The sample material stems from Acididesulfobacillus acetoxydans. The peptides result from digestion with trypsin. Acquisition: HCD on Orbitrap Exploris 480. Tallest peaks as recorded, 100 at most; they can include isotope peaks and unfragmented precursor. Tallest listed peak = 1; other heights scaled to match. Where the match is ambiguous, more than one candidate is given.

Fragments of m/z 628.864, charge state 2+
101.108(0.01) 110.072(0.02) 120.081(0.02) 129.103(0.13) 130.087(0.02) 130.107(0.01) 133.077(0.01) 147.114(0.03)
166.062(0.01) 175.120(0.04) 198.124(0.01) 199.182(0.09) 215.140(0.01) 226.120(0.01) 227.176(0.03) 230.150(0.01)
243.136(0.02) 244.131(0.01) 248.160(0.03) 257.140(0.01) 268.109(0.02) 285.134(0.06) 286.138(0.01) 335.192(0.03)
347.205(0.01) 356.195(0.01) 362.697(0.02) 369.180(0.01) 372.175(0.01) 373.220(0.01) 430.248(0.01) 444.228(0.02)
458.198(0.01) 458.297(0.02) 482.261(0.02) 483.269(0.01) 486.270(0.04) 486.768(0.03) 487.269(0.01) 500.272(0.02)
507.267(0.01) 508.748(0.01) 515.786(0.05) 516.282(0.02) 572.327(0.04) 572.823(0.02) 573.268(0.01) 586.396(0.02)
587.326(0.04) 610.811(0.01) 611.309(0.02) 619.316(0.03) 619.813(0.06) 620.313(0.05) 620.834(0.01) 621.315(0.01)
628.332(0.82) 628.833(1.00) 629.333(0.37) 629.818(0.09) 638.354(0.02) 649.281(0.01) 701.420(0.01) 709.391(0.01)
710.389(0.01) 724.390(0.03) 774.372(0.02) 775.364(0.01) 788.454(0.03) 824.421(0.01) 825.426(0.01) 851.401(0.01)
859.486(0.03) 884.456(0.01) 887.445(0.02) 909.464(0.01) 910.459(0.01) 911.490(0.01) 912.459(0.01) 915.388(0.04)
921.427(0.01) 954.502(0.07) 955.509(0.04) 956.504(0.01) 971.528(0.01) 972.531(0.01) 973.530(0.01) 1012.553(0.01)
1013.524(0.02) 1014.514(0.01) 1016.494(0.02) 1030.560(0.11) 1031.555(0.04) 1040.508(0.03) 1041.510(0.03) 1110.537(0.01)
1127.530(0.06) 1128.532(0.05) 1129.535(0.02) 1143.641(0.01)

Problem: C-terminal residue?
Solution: Residue: lysine (K).

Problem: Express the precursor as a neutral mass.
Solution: M = (m/z − 1.00728) × 2 = 1255.713 Da.

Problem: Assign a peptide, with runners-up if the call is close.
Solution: ILGNASDKPLTK, 0.90

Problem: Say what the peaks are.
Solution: 101.11 = Imm-K; 129.10 = y1-H2O; 130.09 = y1-NH3; 130.11 = y1-H2O iso1; 147.11 = y1; 199.18 = a2; 227.18 = b2; 230.15 = y2-H2O; 248.16 = y2; 356.20 = LGNA internal; 430.25 = y8^2; 458.30 = y4; 507.27 = y10-NH3^2; 515.79 = y10^2; 572.33 = y11^2; 586.40 = y5; 701.42 = y6; 788.45 = y7; 859.49 = y8; 973.53 = y9; 1012.55 = y10-H2O; 1013.52 = y10-NH3; 1030.56 = y10; 1031.56 = y10 iso1; 1143.64 = y11
Apparently also in the isolation window: LEEYHGNLQR (2+, m/z 629.82): 175.12 = y1; 243.14 = b2; 372.18 = b3; 587.33 = y5; 724.39 = y6; 887.45 = y7; 1016.49 = y8